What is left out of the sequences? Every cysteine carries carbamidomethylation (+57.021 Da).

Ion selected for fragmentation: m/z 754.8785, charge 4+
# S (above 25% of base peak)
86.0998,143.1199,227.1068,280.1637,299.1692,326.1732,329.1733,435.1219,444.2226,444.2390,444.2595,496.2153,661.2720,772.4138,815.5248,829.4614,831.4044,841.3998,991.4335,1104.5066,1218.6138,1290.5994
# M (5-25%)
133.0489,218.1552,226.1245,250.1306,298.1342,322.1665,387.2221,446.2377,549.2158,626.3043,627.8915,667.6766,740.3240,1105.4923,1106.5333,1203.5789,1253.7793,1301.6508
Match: GLQLSLLEHFYSQPLSVLCCNLPEAK
Match probability: 0.90
Close rivals: none found
PTMs: only the fixed ones | Matched intensity: 31% | Bond coverage: 7 of 25 | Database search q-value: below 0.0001 | Protein match: Origin recognition complex subunit 3 (ORC3, Q9UBD5) | Residues the ladder does not order: G1-Q3, L4-L15, C20-L22, P23-K26
Ions assigned: 444.2390 y4, 831.4044 y7 +CNL, 991.4335 y8 +C, 496.2153 y8++, 1104.5066 y9 +L, 1203.5789 y10 +V, 1290.5994 y11 +S, 299.1692 b3 +GLQ, 329.1733 y3-H2O, 143.1199 a2

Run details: The material is from Homo sapiens. Conditions of this sample: strain: 201B7 induced pluripotent stem cell line (passage 32); material: cell lysate tryptic digest. The digesting enzyme was trypsin. Instrument = TripleTOF 5600.